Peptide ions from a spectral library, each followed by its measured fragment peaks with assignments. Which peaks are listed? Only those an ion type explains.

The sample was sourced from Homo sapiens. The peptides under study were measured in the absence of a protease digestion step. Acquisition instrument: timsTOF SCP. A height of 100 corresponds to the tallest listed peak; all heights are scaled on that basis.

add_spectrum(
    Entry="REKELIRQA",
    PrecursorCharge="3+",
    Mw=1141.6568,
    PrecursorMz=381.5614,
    mass=[272.150, 320.186, 328.694, 374.213, 375.556, 375.886, 397.218, 414.248, 487.299, 515.298, 525.278, 543.291, 600.383, 628.369, 656.365, 711.410, 729.424, 751.433, 857.509, 925.560, 1053.605, 1142.673],
    abundance=[4, 2, 2, 7, 5, 8, 2, 7, 22, 4, 5, 10, 25, 2, 2, 4, 7, 6, 2, 4, 6, 100],
    label=["b4^2", "b5-NH3^2", "b5^2", "y3", "parent-H2O^3", "parent-NH3^3", "b3-NH3", "b3", "y4", "a4", "b4-H2O", "b4", "y5", "a5", "b5", "y6-H2O", "y6", "b6-H2O", "y7", "b7", "b8", "parent"]
)
Confidence in the match: 99%